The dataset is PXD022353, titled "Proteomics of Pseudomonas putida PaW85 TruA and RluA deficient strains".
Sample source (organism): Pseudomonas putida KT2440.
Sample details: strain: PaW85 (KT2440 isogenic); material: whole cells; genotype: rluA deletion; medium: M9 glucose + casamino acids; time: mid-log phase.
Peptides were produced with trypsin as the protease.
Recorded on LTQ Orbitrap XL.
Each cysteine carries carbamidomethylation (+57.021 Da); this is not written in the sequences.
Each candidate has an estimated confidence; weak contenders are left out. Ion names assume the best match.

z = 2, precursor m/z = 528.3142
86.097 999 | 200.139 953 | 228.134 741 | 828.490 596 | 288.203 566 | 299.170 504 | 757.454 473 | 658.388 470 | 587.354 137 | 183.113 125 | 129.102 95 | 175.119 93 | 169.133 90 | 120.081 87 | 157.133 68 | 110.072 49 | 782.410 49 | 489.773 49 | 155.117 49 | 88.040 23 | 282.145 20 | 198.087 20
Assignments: imm(L/I) at 86.097, imm(D) at 88.040, y1 at 175.119, a2 at 200.139, b2 at 228.134, b3-17 at 282.145, y2 at 288.203, b3 at 299.170, y5 at 587.354, y6 at 658.388, y7 at 757.454, y8 at 828.490
Putative peptide: NLAVAIADLR
Conf.: very high, 99%
Calculated monoisotopic mass: 1054.6135 Da
Mass error: +0.3 ppm
Share of listed intensity explained: 89%
Bond coverage: 6 of 9
Source protein: Lipoyl synthase (lipA, Q88DM5)
Residues: 134-143
Taxon: Pseudomonas putida
Neutral mass: 1054.614 Da
Residues whose order the peaks leave open: N1-L2, I6-D8